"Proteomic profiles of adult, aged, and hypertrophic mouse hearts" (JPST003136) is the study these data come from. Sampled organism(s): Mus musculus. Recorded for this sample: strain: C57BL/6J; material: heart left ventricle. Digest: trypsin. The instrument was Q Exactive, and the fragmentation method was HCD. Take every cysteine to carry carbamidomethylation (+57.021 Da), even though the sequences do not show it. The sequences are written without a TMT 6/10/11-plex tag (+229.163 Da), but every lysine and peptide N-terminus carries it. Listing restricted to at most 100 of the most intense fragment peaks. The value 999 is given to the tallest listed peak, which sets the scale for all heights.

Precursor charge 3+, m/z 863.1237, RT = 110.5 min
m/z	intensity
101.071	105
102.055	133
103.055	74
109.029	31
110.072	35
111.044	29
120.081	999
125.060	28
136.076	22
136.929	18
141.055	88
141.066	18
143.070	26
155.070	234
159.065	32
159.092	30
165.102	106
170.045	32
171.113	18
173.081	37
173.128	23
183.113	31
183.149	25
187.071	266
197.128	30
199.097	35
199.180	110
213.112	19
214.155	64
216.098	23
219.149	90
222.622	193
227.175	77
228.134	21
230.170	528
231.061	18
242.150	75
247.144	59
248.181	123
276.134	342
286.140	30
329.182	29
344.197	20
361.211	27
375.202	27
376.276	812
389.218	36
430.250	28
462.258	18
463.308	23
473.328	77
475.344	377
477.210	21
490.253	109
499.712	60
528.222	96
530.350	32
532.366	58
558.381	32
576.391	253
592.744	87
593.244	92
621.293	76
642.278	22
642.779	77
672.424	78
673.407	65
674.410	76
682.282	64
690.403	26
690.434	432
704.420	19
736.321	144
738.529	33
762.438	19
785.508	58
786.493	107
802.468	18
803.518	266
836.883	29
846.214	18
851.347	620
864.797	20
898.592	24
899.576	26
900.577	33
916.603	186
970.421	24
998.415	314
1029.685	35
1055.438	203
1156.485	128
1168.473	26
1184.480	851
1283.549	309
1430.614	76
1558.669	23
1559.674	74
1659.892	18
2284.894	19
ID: MEMDDFGEVFQIILNTVK (secure, 99%)
Modifications: only the fixed ones; Precursor mass error: +0.5 ppm; Matched intensity: 78%; Bond coverage: 17 of 17; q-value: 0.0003; Organism: Mus musculus
Ion assignments: 101.07 imm. Q | 102.06 imm. E | 120.08 imm. F | 187.07 int. GE | 199.18 int. II-28 | 214.16 int. QI-28 | 216.10 int. NT | 219.15 int. VF-28 | 227.18 int. II | 228.13 int. LN | 230.17 tag ion | 231.06 int. DD | 242.15 int. QI | 247.14 int. VF | 276.13 int. FQ | 286.14 int. GEV | 329.18 int. LNT | 361.21 b(1) | 375.20 int. VFQ | 376.28 y(1) | 389.22 int. FQI | 462.26 a(2) | 475.34 y(2) | 490.25 b(2) | 558.38 y(3)-18 | 576.39 y(3) | 621.29 b(3) | 672.42 y(4)-18 | 673.41 y(4)-17 | 690.43 y(4) | 736.32 b(4) | 785.51 y(5)-18 | 786.49 y(5)-17 | 803.52 y(5) | 851.35 b(5) | 898.59 y(6)-18 | 899.58 y(6)-17 | 916.60 y(6) | 970.42 a(6) | 998.42 b(6) | 1029.69 y(7) | 1055.44 b(7) | 1156.49 a(8) | 1184.48 b(8) | 1283.55 b(9) | 1430.61 b(10) | 1558.67 b(11)